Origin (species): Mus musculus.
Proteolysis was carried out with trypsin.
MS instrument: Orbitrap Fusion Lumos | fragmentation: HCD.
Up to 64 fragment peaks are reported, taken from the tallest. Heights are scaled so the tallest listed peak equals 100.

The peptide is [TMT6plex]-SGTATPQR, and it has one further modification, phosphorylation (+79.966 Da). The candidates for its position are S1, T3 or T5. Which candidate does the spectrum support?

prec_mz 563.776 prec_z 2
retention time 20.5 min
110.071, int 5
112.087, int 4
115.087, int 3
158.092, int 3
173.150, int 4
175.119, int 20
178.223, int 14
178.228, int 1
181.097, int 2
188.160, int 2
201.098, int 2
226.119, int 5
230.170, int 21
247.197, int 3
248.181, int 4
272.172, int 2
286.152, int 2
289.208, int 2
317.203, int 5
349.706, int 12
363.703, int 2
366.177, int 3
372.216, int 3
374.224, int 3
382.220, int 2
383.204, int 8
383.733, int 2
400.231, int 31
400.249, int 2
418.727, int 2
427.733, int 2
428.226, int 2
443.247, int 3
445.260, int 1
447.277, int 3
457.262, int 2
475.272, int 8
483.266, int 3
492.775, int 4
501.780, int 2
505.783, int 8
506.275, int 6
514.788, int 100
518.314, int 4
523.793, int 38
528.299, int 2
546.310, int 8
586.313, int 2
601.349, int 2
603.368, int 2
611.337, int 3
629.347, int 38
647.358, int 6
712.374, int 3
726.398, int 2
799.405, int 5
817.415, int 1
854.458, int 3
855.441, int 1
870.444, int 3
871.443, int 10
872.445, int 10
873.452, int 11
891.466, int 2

Evidence: b3 at 475.272 and b4 at 546.310. Fits T5. Does not fit T3. b1 at 317.203, b3 at 475.272 and b4 at 546.310 can be matched with the modification on T5, but not with it on S1. Result: site T5, [TMT6plex]-SGTAT[Phospho]PQR.

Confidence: 99%
Peak labels:
  112.09 Imm-R-NH3
  158.09 y1-NH3
  175.12 y1
  226.12 PQ internal
  230.17 whole tag
  286.15 y2-NH3
  289.21 a1
  317.20 b1
  374.22 b2
  382.22 y3-H2O
  383.20 y3-NH3
  400.23 y3
  447.28 a3
  457.26 b3-H2O
  475.27 b3
  483.27 y4-H3PO4
  514.79 parent-H3PO4(2+)
  518.31 a4
  528.30 b4-H2O
  546.31 b4
  629.35 b5-H3PO4
  712.37 y7-H3PO4
  726.40 b6-H3PO4
  854.46 b7-H3PO4